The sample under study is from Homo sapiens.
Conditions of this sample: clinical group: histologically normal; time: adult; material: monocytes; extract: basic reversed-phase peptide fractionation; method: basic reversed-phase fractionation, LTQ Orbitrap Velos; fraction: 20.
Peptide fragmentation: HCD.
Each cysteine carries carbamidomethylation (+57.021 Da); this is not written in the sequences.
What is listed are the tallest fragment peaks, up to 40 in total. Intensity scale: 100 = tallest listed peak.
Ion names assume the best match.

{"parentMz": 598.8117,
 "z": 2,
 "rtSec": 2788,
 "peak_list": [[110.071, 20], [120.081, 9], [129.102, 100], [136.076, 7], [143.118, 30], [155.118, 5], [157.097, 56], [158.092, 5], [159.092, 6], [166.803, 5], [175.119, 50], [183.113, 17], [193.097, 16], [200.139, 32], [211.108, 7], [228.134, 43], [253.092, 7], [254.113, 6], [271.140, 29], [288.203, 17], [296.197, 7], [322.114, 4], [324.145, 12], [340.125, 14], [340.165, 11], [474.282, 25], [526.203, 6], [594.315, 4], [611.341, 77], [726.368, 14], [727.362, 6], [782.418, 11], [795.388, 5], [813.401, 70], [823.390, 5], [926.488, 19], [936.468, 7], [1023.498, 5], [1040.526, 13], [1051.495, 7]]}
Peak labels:
175.12 → y1 +R
288.20 → y2 +I
474.28 → y3 +W
611.34 → y4 +H
726.37 → y5 +D
813.40 → y6 +S
926.49 → y7 +I
1040.53 → y8 +N
157.10 → b1 +(+43.01)-L
271.14 → b2 +N
158.09 → y1-NH3
594.32 → y4-NH3
795.39 → y6-H2O
1023.50 → y8-NH3
254.11 → b2-NH3
129.10 → a1
200.14 → int. NI-CO
228.13 → int. NI
253.09 → int. DH
322.11 → int. SDH-H2O
324.15 → int. HW
340.13 → int. SDH
526.20 → int. SDHW
110.07 → imm H
159.09 → imm W
Potential peptides:
#1 (+43.01)-LNISDHWIR | 99%
PTMs: carbamylation on the N-terminus | Formula: C53H81N17O15 | Error: -0.8 ppm | Explained intensity: 81% | Backbone bonds with an ion: 8 of 8 | Source protein: COP9 signalosome complex subunit 6 (COPS6, Q7L5N1) | Protein positions: 49-57 | Protein's organism: Homo sapiens | Measured neutral mass: 1195.609 Da